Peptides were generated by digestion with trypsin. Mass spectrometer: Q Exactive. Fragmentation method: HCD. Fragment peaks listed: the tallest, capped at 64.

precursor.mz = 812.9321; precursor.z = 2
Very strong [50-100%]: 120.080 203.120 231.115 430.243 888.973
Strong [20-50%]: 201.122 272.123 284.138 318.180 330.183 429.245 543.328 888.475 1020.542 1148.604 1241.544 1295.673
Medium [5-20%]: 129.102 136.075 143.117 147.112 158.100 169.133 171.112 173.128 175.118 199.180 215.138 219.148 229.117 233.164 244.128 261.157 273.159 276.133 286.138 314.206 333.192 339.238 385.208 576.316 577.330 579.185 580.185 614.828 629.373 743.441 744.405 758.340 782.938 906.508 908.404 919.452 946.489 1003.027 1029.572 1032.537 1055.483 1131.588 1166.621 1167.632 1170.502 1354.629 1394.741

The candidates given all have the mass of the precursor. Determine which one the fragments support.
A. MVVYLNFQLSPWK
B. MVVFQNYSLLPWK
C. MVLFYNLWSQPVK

Option B. Matched b and y ions stand at 7 for A, 12 for B and 5 for C.

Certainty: confident, 99%
Assigned peaks: 120.08 is imm F, 129.10 is y1-H2O+, 136.08 is imm Y, 147.11 is y1+, 173.13 is internal-SL-CO, 201.12 is internal-SL, 203.12 is a2+, 231.12 is b2+, 276.13 is internal-FQ, 284.14 is internal-PW, 314.21 is internal-SLL, 330.18 is b3+, 333.19 is y2+, 430.24 is y3+, 543.33 is y4+, 743.44 is y6+, 906.51 is y7+, 1020.54 is y8+, 1131.59 is y9-NH3+, 1148.60 is y9+, 1295.67 is y10+, 1394.74 is y11+